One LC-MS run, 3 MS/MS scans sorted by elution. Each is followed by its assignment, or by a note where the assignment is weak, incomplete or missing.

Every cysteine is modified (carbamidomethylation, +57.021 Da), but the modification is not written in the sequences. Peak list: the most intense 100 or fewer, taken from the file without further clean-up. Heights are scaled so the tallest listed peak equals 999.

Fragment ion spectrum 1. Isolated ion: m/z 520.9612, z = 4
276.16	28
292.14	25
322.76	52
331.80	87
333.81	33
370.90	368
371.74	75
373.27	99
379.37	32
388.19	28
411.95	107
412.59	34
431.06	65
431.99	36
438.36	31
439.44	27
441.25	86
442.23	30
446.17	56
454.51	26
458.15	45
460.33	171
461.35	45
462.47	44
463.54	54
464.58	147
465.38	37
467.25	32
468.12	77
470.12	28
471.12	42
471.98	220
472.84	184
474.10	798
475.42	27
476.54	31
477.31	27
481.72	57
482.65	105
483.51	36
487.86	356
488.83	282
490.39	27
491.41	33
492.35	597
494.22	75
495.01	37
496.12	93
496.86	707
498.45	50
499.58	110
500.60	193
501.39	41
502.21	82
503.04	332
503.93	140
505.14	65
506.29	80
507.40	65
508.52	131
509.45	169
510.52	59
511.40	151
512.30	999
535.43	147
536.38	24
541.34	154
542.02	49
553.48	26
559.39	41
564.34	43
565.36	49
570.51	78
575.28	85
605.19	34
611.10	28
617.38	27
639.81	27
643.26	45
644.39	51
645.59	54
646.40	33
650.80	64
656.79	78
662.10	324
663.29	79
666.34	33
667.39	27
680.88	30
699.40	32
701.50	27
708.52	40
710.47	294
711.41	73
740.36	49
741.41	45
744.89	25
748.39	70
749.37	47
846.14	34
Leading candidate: LHHYDERS(+79.97)DGESDSPEK
Certainty: 0.60
Also possible: LHHYDERSDGES(+79.97)DSPEK (confidence 0.20); LHHY(+79.97)DERSDGESDSPEK (confidence 0.15)
These differ only in where the modification sits.
From protein: Amyloid-beta A4 precursor protein-binding family A member 1 (Apba1, B2RUJ5)
Explained peaks (best match):
y6++	331.80
y3	373.27
b3	388.19
y4	460.33
y4 M+1	461.35
b11+++	474.10
y9++	482.65
precursor-H3PO4++++	496.86
b12+++	503.04
y5	575.28
y6	662.10
y6 M+1	663.29
b5	666.34
b11++	710.47

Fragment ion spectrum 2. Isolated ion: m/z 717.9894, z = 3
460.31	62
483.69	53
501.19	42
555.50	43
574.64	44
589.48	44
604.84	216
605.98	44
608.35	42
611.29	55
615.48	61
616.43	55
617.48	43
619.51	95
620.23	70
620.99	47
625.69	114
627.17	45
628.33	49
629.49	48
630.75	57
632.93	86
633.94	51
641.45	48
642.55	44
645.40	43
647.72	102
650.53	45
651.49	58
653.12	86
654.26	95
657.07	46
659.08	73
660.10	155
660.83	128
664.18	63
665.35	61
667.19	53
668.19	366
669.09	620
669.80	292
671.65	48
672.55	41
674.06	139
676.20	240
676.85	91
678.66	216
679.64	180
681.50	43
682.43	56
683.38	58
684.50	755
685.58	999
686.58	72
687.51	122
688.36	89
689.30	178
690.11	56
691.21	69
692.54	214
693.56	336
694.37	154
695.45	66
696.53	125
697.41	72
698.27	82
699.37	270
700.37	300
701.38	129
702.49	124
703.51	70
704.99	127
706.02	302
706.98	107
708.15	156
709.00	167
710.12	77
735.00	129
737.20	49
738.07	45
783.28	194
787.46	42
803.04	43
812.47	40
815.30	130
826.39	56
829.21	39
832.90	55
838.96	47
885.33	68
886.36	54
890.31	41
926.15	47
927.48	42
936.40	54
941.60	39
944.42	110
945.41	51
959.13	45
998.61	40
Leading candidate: SEGVQDAQEPQSLVGS(+79.97)PSTR
Certainty: 0.95
Modifications: phosphorylation on S16
Theoretical neutral mass: 2150.9481 Da
From protein: Rho guanine nucleotide exchange factor 12 (Arhgef12, F8VQN6)
Explained peaks:
b5	501.19
y11++	604.84
y5	627.17
y12++	669.09
y13-H3PO4++ or y6	684.50
precursor-H3PO4+++	685.58
b14++	735.00
y7	783.28
b8	815.30
b9	944.42
b9 M+1	945.41

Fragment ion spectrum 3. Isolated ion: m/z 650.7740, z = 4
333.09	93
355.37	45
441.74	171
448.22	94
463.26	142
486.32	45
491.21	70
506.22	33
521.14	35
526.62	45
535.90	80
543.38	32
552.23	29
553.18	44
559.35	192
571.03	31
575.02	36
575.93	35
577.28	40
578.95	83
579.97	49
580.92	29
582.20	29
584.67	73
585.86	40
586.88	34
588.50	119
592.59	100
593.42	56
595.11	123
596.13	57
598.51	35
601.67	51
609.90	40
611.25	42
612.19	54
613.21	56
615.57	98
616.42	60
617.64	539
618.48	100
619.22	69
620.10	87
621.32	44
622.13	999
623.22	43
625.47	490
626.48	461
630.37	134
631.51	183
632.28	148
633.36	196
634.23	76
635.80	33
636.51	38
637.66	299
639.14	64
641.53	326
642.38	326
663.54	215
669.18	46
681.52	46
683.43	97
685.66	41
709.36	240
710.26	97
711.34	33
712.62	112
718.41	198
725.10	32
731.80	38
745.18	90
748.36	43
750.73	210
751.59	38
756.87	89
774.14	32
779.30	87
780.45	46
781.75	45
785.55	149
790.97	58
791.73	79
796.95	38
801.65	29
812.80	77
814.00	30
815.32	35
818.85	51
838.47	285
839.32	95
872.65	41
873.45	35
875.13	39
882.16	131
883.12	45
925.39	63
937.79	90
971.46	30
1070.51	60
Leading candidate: DLQRPDSEHAFS(+79.97)PDSENFDWK
Certainty: 0.80
Also possible: DLQRPDS(+79.97)EHAFSPDSENFDWK (confidence 0.20)
These differ only in where the modification sits.
From protein: Adenomatous polyposis coli protein (Apc, B2RUG9)
Explained peaks (best match):
y2	333.09
y3	448.22
y7++	463.26
b15+++	588.50
y4	595.11
y4 M+1	596.13
b16+++	631.51
b12-H3PO4++	683.43
y5	709.36
y5 M+1	710.26
b19+++	756.87
y6 or b14++	838.47
b15++	882.16
y7	925.39

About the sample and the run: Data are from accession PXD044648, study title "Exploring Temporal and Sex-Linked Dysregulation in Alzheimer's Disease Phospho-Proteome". The sample originates from Mus musculus. Global hippocampal phosphoproteome profiling of the 5XFAD familial Alzheimer's disease mouse model versus wild-type mice across three ages (three, six and nine months) with equal numbers of males and females. These runs belong to the nine-month time point. Hippocampus lysed in 2% SDS with protease/phosphatase inhibitors, FASP digestion with LysC/trypsin, C18 desalting, TiO2 phosphopeptide enrichment; 300 ng injected, randomized; NanoAcquity UPLC with Orbitrap Elite LC-MS/MS. Conditions of this sample: material: hippocampus; time: 9 months of age; extract: TiO2-enriched phosphopeptides. The sample was digested using trypsin. Acquired on LTQ Orbitrap Elite with CID. Fragment tolerance: 0.5 m/z.